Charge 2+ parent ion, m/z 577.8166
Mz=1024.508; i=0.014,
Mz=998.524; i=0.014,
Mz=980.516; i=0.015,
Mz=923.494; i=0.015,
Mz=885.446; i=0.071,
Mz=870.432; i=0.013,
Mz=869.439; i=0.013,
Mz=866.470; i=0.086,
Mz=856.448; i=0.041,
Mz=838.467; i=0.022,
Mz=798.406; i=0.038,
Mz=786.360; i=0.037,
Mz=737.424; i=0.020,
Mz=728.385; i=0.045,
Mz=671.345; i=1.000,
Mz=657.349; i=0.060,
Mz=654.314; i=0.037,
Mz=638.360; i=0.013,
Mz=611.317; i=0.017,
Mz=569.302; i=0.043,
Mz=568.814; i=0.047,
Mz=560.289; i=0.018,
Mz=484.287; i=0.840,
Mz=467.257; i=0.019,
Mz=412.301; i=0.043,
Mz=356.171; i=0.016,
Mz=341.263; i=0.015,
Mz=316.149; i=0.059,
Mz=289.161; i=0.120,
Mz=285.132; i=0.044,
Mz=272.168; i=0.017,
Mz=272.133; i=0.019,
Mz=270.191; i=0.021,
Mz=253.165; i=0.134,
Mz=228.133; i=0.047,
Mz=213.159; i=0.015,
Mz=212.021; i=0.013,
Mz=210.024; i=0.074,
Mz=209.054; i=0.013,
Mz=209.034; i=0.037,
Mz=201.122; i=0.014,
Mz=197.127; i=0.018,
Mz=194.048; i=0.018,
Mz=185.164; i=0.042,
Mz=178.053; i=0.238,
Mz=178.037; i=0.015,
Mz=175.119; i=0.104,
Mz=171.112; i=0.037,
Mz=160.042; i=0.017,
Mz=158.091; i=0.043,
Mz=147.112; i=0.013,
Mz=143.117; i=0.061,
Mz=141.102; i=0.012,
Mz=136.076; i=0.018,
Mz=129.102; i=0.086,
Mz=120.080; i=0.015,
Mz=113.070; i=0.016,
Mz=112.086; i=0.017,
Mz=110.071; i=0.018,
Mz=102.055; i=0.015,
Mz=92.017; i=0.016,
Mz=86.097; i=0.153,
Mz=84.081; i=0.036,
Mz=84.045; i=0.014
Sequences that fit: {"IRVDPGVEGGR": 0.99}
Elemental formula: C48H83N17O16
Precursor error: -1.5 ppm
Marked peaks:
immonium E-18: 84.045
immonium L/I: 86.097
immonium E: 102.055
immonium R-17: 112.086
y1-17: 158.091
y1: 175.119
b2-17: 253.165
b2: 270.191
y3-17: 272.133
y3: 289.161
a3: 341.263
b4-17: 467.257
b4: 484.287
prec-18^2+: 568.814
prec-17^2+: 569.302
b6: 638.360
y7-17: 654.314
y7: 671.345
b7: 737.424
b8: 866.470
y9: 885.446
b9: 923.494
b10: 980.516
y10-17: 1024.508

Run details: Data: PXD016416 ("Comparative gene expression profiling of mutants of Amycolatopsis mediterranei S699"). Species of origin: Amycolatopsis mediterranei S699. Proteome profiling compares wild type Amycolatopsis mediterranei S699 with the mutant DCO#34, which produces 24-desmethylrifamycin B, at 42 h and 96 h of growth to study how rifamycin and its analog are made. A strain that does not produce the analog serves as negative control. Conditions of this sample: material: cells. The sample was digested using trypsin. MS/MS acquired on Q Exactive.